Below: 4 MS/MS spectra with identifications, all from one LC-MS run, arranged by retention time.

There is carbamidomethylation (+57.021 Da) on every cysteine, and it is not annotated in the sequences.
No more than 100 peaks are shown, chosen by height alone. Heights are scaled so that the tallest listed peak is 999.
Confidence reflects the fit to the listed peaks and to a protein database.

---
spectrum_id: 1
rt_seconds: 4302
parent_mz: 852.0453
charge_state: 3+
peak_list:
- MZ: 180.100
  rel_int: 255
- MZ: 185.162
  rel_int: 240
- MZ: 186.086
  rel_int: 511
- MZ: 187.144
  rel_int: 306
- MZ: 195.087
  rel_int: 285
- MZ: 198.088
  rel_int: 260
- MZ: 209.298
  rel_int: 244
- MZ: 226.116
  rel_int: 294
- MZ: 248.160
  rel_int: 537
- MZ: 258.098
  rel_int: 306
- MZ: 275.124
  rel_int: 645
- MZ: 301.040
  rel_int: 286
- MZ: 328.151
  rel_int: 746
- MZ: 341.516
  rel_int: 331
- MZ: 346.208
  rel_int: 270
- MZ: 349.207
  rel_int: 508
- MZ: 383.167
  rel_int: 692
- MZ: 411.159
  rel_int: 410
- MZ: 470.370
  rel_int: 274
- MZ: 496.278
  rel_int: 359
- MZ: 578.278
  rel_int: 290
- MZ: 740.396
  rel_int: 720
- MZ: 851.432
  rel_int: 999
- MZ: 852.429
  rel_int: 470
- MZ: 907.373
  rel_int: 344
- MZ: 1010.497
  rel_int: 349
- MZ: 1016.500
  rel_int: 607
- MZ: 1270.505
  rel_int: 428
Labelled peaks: 248.160 [y2], 349.207 [y3], 383.167 [a4], 411.159 [b4], 496.278 [y4], 740.396 [y6], 907.373 [b16^2+], 1016.500 [y8]
Possible peptides:
- DTGHGMNEETQSHLFEPFFTTK with an M+1 precursor (confidence 90%)
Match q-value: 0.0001; Taxon: Nitrospira moscoviensis

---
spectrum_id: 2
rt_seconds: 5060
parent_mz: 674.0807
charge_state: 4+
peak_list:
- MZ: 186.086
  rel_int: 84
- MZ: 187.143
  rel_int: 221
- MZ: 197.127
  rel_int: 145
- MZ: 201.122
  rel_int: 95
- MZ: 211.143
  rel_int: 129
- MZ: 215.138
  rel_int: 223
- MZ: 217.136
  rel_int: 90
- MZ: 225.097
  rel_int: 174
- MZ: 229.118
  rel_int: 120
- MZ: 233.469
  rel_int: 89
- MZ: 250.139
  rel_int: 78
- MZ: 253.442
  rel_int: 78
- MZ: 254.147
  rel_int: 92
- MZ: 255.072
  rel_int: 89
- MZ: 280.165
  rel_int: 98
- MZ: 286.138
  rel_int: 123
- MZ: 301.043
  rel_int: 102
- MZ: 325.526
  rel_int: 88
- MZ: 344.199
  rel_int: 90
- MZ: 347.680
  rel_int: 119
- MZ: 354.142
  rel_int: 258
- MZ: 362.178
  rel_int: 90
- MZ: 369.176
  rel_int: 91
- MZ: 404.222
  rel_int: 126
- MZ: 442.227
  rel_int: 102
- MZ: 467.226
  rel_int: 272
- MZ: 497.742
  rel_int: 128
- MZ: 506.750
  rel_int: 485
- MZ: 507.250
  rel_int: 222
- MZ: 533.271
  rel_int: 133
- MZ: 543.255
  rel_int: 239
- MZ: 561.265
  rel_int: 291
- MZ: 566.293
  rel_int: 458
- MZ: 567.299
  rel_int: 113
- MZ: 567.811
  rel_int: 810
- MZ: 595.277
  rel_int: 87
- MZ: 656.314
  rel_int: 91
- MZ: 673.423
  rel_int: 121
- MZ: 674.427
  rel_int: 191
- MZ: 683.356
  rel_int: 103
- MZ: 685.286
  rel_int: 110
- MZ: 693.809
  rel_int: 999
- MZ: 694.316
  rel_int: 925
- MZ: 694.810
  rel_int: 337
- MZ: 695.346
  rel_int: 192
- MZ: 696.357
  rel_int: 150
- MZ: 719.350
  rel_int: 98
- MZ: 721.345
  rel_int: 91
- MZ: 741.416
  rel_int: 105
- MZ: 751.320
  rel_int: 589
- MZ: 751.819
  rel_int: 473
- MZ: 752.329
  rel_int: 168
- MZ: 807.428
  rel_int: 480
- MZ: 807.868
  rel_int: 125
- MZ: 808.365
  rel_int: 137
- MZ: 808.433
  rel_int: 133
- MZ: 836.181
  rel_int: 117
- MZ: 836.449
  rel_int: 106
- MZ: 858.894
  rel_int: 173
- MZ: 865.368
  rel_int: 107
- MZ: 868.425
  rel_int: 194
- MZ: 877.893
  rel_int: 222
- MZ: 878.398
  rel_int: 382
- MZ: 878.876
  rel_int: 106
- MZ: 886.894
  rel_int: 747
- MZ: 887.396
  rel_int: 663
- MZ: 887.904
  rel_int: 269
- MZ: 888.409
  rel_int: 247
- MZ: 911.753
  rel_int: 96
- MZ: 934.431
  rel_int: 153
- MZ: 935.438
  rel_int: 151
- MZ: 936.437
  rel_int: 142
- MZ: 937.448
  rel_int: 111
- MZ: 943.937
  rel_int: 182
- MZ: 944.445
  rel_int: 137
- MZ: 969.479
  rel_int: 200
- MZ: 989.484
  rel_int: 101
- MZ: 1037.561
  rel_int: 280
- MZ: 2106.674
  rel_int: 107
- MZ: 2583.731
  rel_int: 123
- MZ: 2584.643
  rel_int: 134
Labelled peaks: 187.143 [internal TI-28], 197.127 [internal TI-18], 201.122 [internal ID-28], 215.138 [internal TI], 225.097 [b2], 229.118 [internal ID], 286.138 [internal IDG], 347.680 [b6^2+], 354.142 [b3], 404.222 [b7^2+], 442.227 [y7^2+], 467.226 [b4], 497.742 [y8-18^2+], 506.750 [y8^2+], 507.250 [y8^2+ 13C], 566.293 [b5], 567.299 [b5 13C], 683.356 [y5], 685.286 [y12-17^2+], 693.809 [y12^2+], 694.316 [y12^2+ 13C], 751.320 [y13^2+], 751.819 [y13^2+ 13C], 807.428 [b7], 807.868 [y14^2+], 808.365 [y14^2+ 13C], 808.433 [b7 13C], 877.893 [y16-18^2+], 878.398 [y16-17^2+], 886.894 [y16^2+], 887.396 [y16^2+ 13C], 887.904 [y16^2+ 13C2], 888.409 [y16^2+ 13C3], 934.431 [y17-18^2+]
Possible peptides:
- SHELVQLLGTIDGAMDEAEQSHRR with an M+1 precursor (confidence 99%)
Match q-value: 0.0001; Taxon: Nitrospira moscoviensis

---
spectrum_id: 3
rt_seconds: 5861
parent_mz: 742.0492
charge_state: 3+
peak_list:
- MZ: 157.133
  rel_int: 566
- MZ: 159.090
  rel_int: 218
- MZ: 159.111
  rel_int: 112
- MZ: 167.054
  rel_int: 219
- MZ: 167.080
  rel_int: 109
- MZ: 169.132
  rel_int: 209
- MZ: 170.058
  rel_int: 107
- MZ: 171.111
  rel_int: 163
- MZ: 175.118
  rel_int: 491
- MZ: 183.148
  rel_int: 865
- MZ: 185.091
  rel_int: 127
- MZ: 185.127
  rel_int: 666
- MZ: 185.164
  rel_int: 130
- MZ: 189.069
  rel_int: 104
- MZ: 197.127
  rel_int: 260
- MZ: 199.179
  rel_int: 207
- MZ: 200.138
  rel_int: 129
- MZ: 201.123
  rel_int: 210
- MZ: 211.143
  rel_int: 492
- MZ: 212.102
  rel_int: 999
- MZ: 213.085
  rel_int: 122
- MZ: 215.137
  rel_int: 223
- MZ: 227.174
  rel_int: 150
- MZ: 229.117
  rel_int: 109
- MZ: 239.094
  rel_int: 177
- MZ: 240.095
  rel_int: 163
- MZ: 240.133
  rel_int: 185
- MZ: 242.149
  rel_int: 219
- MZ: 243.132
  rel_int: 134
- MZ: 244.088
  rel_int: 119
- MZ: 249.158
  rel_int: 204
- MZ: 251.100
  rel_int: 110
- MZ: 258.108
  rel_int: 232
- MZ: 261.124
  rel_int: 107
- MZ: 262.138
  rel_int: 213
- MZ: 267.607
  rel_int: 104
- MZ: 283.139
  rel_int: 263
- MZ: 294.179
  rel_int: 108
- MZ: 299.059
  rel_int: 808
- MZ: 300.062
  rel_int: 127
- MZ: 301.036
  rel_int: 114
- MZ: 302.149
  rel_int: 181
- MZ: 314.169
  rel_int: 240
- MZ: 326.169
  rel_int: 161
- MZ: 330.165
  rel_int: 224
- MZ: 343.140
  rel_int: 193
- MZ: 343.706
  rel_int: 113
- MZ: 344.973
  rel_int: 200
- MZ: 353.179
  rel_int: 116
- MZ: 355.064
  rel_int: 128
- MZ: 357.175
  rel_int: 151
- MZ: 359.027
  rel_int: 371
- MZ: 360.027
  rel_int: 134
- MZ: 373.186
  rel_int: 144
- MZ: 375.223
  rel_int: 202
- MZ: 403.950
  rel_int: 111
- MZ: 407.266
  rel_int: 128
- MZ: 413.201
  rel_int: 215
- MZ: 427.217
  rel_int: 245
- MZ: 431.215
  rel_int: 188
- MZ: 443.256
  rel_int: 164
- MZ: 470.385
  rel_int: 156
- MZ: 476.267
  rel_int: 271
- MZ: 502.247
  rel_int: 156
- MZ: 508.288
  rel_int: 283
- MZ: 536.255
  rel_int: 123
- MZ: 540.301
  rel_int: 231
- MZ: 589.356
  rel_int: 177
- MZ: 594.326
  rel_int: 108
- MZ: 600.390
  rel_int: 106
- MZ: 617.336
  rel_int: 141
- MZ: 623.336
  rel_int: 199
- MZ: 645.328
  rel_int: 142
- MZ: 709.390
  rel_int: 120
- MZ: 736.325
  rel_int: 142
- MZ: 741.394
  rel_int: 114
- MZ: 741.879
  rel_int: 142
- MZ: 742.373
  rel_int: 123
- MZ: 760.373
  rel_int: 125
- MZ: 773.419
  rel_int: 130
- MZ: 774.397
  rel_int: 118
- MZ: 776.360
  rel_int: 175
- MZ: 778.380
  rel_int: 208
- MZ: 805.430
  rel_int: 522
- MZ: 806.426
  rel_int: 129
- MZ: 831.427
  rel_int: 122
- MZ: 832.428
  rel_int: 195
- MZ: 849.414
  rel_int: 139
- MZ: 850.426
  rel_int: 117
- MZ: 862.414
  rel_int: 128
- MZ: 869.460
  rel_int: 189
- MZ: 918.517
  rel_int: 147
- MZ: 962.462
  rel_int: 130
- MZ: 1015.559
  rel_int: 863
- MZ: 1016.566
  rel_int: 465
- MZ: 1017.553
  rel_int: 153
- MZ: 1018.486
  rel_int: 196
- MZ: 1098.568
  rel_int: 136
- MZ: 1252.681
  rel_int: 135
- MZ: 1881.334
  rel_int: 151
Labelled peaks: 157.133 [a2], 185.127 [b2], 242.149 [internal GLA], 262.138 [y2], 283.139 [internal APN], 314.169 [b3], 330.165 [internal ITD], 375.223 [y3], 427.217 [internal PITD], 431.215 [internal TDIT], 476.267 [y4], 508.288 [y9^2+], 540.301 [internal PITDI], 589.356 [y5], 760.373 [b7-18], 778.380 [b7], 805.430 [y7], 849.414 [b8], 918.517 [y8], 1015.559 [y9], 1016.566 [y9 13C]
Possible peptides:
- ALEYMGLAPNM(ox)PITDITIDK with an M+2 precursor (confidence 85%)
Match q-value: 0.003; Taxon: Nitrospira moscoviensis

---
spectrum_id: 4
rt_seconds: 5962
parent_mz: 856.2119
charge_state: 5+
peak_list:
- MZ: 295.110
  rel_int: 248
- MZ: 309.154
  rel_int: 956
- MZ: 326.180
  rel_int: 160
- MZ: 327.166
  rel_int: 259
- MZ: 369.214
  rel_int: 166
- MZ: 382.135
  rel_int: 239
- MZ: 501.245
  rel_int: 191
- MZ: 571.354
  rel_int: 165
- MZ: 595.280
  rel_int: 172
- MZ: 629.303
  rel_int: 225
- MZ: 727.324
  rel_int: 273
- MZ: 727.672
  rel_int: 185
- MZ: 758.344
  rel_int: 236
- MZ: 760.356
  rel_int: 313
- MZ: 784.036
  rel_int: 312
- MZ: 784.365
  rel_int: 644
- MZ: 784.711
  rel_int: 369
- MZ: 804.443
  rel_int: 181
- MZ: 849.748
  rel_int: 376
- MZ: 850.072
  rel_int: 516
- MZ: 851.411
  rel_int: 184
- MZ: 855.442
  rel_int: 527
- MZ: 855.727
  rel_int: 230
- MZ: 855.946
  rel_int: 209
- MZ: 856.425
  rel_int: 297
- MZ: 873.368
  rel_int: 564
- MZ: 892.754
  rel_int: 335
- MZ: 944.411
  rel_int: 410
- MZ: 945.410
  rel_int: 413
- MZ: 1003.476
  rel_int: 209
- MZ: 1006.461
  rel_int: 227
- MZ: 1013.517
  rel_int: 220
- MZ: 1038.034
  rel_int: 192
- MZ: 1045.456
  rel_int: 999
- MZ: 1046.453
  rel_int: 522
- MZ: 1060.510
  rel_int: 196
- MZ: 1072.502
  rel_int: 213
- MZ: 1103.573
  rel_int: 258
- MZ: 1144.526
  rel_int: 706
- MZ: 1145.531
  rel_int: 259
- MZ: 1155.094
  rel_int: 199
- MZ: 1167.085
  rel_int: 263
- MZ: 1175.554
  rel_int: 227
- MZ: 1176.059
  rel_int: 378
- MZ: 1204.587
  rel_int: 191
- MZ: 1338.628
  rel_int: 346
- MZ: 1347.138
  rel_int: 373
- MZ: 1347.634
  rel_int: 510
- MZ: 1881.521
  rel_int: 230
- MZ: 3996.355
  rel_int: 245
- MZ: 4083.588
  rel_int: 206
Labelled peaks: 327.166 [internal PGAT], 501.245 [y3], 629.303 [y4], 727.324 [b19^3+], 758.344 [y5], 760.356 [b20^3+], 784.036 [b21^3+], 784.365 [b21^3+ 13C], 873.368 [y6], 944.411 [y7], 945.410 [y7 13C], 1045.456 [y8], 1046.453 [y8 13C], 1144.526 [y9], 1145.531 [y9 13C], 1175.554 [b21^2+], 1176.059 [b21^2+ 13C], 1338.628 [b24-17^2+], 1347.138 [b24^2+], 1347.634 [b24^2+ 13C]
Possible peptides:
- ACELAASHNQHLFDTLYHAVALTEPGATLVTADEQYYR with an M+1 precursor (confidence 90%)
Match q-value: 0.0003; Taxon: Nitrospira moscoviensis

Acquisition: Sample: Nitrospira moscoviensis. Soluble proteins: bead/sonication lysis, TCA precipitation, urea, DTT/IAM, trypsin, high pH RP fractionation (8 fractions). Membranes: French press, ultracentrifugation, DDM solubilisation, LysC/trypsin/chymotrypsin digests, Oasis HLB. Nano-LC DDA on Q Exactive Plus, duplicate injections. Experimental condition: run type: fraction series; strain: M-1; genome: NZ_CP011801.1; material: cells; medium: NOB mineral salts medium with nitrite; setting: membrane bioreactor, steady state; extract: soluble protein fraction, high pH reversed-phase fractionated; fraction: high pH fraction 6. Proteins were digested with trypsin.